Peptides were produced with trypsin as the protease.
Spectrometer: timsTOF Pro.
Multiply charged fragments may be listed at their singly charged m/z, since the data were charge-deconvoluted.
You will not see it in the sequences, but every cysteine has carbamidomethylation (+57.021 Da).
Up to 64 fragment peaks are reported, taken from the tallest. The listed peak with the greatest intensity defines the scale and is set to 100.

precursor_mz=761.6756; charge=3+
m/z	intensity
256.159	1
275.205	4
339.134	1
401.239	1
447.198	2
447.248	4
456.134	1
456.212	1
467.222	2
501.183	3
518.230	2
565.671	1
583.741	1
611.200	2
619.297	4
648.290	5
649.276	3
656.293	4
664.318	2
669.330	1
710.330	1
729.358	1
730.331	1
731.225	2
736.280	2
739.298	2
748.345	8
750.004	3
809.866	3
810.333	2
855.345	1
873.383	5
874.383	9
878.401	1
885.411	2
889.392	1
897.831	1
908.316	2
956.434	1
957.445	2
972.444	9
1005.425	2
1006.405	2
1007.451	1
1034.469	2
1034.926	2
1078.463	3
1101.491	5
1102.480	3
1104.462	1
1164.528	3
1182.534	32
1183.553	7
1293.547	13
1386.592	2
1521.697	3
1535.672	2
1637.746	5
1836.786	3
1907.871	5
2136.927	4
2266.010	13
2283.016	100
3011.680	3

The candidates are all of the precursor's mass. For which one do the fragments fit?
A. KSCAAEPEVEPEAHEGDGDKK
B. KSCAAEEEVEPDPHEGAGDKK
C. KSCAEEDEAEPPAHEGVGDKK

Option A, KSCAAEPEVEPEAHEGDGDKK.

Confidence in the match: confident
Interpreted peaks: y2 (275.205) | y4 (447.248) | y6 (619.297) | y7 (748.345) | y8 (885.411) | y9 (956.434) | y11 (1182.534) | y12²⁺ (656.293) | y18 (1907.871) | y19²⁺ (1034.469) | b4 (447.198) | b5 (518.230) | b8 (873.383) | b9 (972.444) | b10 (1101.491) | b14 (1535.672) | b17 (1836.786) | b20 (2136.927) | y7-H2O (730.331) | y11-H2O (1164.528) | y12-H2O (1293.547) | y14-H2O (1521.697) | y15-H2O²⁺ (809.866) | y16-H2O²⁺ (874.383) | prec (2283.016)